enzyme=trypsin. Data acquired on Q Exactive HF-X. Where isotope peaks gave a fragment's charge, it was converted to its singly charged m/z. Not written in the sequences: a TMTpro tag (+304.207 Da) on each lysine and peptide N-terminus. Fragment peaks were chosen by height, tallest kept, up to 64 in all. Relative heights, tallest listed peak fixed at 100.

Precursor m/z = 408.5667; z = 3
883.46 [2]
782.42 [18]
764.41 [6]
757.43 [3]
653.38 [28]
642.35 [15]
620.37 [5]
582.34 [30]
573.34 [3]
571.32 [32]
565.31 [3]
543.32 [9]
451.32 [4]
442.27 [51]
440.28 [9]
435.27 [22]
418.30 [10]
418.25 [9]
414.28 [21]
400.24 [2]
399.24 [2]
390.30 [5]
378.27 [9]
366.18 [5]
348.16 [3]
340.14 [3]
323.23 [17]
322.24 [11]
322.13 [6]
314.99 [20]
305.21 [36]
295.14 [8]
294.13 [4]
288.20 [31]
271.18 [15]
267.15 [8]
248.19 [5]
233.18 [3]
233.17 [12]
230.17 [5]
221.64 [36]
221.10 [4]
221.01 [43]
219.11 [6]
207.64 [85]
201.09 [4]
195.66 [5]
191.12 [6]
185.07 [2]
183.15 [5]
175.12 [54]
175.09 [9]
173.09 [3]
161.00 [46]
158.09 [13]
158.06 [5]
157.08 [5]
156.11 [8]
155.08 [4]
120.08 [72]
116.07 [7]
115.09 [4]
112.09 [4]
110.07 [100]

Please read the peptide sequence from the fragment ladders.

Precursor m/z 408.5667, charge 3+, neutral mass 1222.678 Da.

y fragments, read from the C-terminus, starting with one water and one proton (19.018):
y1 175.12: +156.10 = R
y2 288.20: +113.08 = L/I
y3 435.27: +147.07 = F
y4 582.34: +147.07 = F
y5 653.38: +71.04 = A
y6 782.42: +129.04 = E
Delta mass, final y ion to intact peptide (MH+): 441.27 = H with the terminal +304.21

b fragments, read from the N-terminus, starting with one proton (1.007):
b1 442.27: +441.26 = H with the terminal +304.21
b2 571.32: +129.05 = E
b3 642.35: +71.03 = A

HEAFFIR matches; calculated mass 1222.678 Da. Telling L from I takes more than these masses.

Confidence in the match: near certain
Matched peaks:
110.07  imm H
112.09  imm R-NH3
120.08  imm F
158.09  y1-NH3
173.09  EA-CO internal
175.12  y1
191.12  AF-CO internal
201.09  EA internal
219.11  AF internal
221.64  b1++
267.15  FF-CO internal
271.18  y2-NH3
288.20  y2
295.14  FF internal
305.21  intact tag
348.16  EAF internal
366.18  AFF internal
414.28  a1
418.25  y3-NH3
435.27  y3
442.27  b1
543.32  a2
565.31  y4-NH3
571.32  b2
582.34  y4
642.35  b3
653.38  y5
764.41  y6-H2O
782.42  y6